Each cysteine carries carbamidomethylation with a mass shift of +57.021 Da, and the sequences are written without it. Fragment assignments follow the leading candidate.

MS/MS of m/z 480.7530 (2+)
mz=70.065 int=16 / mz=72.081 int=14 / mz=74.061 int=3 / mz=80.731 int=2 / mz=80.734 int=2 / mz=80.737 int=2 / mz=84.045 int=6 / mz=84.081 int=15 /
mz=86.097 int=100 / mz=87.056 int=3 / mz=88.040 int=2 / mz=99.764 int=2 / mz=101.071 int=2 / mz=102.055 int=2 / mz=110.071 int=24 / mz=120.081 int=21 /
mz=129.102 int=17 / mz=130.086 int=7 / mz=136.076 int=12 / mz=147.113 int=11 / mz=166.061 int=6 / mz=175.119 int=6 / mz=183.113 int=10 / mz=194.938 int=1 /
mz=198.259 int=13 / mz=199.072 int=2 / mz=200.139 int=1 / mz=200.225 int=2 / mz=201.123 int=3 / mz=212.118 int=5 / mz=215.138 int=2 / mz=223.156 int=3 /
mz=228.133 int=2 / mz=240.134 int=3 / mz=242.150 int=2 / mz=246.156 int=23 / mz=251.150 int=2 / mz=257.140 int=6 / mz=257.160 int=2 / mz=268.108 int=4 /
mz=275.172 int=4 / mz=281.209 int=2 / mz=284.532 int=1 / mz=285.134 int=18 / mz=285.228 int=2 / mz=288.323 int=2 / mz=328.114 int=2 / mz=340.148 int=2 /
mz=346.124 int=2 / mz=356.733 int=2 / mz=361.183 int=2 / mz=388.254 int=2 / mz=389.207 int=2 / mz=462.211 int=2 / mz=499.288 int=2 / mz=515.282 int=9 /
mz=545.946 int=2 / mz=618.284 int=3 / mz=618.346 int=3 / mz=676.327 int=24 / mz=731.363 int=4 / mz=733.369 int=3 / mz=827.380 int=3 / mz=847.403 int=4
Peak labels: 74.061 [immonium T], 84.045 [immonium E-18], 84.081 [immonium K-17], 86.097 [immonium L/I], 87.056 [immonium N], 88.040 [immonium D], 101.071 [immonium Q], 102.055 [immonium E], 129.102 [y1-18], 130.086 [y1-17], 147.113 [y1], 200.139 [a2], 228.133 [b2], 257.160 [y2-18], 275.172 [y2], 328.114 [int DTE-18], 346.124 [int DTE], 388.254 [y3], 499.288 [y4-18], 618.346 [y5], 733.369 [y6], 847.403 [y7]
Top hit: LNDTELQK - very strong
PTMs: none
Calculated monoisotopic mass: 959.4924 Da
Bond coverage: 6 of 7
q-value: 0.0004
Stretches of unproven order: T4-E5

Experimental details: Sample source (organism): Schistosoma mansoni. The sample: material: esophageal fragment; time: adult, 45 days after mouse infection. Digestion enzyme: trypsin.